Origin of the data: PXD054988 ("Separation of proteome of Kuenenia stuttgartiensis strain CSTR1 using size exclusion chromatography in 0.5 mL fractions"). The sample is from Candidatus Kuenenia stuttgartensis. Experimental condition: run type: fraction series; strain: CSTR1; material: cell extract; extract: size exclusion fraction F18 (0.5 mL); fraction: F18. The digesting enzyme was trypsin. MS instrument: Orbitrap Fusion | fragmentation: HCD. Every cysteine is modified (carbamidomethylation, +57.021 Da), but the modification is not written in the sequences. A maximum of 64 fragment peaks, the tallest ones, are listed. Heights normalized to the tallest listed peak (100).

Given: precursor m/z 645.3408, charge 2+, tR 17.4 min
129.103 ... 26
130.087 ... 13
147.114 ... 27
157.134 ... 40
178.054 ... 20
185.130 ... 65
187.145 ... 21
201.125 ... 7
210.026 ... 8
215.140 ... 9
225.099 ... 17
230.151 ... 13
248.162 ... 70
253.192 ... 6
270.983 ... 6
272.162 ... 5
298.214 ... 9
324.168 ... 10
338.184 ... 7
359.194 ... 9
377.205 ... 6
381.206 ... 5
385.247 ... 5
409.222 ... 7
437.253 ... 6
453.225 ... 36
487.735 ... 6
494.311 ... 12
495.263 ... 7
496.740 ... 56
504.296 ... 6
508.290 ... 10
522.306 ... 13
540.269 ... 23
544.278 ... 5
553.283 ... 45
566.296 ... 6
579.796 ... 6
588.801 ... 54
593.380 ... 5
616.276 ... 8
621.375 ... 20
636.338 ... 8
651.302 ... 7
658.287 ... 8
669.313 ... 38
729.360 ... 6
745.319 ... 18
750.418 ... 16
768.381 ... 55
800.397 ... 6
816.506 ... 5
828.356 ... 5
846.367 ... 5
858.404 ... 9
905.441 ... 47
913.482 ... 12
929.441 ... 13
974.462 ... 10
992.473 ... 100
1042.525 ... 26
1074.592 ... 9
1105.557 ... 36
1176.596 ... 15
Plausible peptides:
1. IAISHVEYETK (99%)
Mods: none | Chemical formula: C58H92N14O19 | Calculated mass: 1288.6663 Da | Bond coverage: 10 of 10 | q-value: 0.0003 | Observed mass: 1288.667 Da | Stretches of unproven order: none
Assigned peaks:
147.114	y1 +K
248.162	y2 +T
377.205	y3 +E
540.269	y4 +Y
669.313	y5 +E
768.381	y6 +V
905.441	y7 +H
453.225	y7^2+
992.473	y8 +S
496.740	y8^2+
1105.557	y9 +I
553.283	y9^2+
1176.596	y10 +A
588.801	y10^2+
185.130	b2 +IA
298.214	b3 +I
385.247	b4 +S
522.306	b5 +H
621.375	b6 +V
750.418	b7 +E
913.482	b8 +Y
1042.525	b9 +E
129.103	y1-18
130.087	y1-17
230.151	y2-18
359.194	y3-18
651.302	y5-18
974.462	y8-18
487.735	y8-18^2+
544.278	y9-18^2+
579.796	y10-18^2+
504.296	b5-18
157.134	a2
494.311	a5
593.380	a6
636.338	precursor-18^2+
201.125	int IS
225.099	int SH
272.162	int AIS
324.168	int SHV
338.184	int ISH
409.222	int AISH
437.253	int ISHV